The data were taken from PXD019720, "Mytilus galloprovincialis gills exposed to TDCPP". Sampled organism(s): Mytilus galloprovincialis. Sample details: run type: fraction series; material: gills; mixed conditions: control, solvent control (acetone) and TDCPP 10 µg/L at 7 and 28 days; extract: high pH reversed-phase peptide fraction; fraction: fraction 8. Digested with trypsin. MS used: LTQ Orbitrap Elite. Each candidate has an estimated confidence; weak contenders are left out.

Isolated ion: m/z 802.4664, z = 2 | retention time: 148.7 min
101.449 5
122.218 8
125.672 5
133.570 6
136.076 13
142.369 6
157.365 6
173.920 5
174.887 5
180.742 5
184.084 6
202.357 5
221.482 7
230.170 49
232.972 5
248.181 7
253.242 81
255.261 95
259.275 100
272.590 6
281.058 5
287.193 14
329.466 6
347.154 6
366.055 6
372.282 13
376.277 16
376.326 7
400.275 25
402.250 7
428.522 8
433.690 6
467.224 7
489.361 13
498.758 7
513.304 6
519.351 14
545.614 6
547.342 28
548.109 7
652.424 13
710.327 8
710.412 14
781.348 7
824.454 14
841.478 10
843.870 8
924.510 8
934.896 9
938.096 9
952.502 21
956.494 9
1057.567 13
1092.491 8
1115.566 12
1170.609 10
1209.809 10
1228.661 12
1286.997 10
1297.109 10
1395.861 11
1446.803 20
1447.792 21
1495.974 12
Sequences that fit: {"[TMT6plex]-GLFYNQYLK[TMT6plex]": "99%"}
Modified residues: a TMT 6/10/11-plex tag on the N-terminus and a TMT 6/10/11-plex tag on K9
Molecular formula: C72[13C]8H120N14[15N]2O18
Explained intensity: 31%
Backbone bonds with an ion: 8 of 8
Protein match: Prolyl endopeptidase (MGAL_10B066831, A0A8B6BMG3)
Species: Mytilus galloprovincialis
Order not fixed by the main ion series: none
Peaks accounted for:
136.08,imm(Y)
230.17,whole tag
287.19,b1
372.28,a2
376.28,y1
400.28,b2
489.36,y2
519.35,a3
547.34,b3
652.42,y3
710.41,b4
824.45,b5
924.51,a6
952.50,b6
1115.57,b7
1228.66,b8